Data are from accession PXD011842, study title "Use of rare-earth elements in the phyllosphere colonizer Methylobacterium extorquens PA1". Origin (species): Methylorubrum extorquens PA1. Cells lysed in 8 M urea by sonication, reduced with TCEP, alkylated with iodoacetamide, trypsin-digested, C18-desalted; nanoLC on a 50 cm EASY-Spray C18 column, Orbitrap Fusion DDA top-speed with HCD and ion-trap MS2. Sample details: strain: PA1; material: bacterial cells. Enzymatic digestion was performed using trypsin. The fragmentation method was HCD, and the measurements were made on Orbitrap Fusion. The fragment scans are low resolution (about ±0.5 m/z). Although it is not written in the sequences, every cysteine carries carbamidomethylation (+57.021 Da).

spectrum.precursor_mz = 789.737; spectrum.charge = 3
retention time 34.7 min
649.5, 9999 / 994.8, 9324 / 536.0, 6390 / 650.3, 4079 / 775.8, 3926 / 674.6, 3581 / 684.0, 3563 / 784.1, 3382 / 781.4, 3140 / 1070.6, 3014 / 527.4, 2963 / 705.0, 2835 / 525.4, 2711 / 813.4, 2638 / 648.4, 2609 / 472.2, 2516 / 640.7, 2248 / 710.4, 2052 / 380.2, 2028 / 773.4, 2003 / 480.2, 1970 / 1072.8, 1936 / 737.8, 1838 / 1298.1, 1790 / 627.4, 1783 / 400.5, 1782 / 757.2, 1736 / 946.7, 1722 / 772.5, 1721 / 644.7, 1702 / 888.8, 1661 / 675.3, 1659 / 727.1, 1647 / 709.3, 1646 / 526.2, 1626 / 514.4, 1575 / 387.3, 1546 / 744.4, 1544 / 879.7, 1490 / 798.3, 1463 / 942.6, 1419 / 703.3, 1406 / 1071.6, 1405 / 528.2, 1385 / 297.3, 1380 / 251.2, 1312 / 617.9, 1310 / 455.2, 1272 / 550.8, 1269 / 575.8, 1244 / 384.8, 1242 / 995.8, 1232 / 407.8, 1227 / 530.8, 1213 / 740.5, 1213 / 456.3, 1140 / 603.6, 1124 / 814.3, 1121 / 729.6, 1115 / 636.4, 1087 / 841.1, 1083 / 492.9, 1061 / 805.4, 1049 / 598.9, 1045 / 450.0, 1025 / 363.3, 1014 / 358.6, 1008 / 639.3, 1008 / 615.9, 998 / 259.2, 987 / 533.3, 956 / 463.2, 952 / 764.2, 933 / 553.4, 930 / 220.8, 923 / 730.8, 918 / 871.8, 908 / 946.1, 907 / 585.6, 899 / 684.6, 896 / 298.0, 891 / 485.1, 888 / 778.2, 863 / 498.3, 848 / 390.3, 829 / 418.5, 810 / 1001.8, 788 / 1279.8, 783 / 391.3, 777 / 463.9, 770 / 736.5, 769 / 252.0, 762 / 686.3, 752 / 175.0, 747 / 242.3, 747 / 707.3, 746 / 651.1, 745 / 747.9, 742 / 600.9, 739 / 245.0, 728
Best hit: [+43.0058]-GAAHPHEAQQPQALDVGSLNRK
Certainty: 35%
Observed mass: 2366.189 Da
Labelled peaks: y6 674.6, y7 773.4, y8 888.8, y9 1001.8, y10 1072.8, y11++ 600.9, y12++ 649.5, y15++ 813.4, y17++ 946.1, y18++ 994.8, b4 380.2, b8++ 407.8, b9 942.6, b10 1070.6, b10++ 536.0, b12++ 648.4, b13++ 684.0, b14++ 740.5, b15++ 798.3, y12-H2O 1279.8, p-H2O+++ 784.1, b10 iso1 1071.6